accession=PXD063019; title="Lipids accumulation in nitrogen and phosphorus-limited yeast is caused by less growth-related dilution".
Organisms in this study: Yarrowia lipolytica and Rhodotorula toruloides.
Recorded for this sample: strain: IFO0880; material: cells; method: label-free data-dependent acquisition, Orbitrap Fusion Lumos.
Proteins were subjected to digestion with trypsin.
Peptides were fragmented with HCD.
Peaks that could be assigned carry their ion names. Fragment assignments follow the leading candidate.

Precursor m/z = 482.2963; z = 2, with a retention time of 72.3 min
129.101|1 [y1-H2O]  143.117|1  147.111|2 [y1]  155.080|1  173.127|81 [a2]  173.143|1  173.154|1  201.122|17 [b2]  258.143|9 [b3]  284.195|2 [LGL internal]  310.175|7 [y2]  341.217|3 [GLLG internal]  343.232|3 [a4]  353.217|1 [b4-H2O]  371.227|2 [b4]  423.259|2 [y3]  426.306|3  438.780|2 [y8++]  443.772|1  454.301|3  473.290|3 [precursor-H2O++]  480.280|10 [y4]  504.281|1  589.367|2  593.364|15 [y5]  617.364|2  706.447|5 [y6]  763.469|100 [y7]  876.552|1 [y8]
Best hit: SLGLLGLYK (99%)
PTMs: none; Intensity explained: 94%; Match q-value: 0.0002; Order not shown by the fragments: none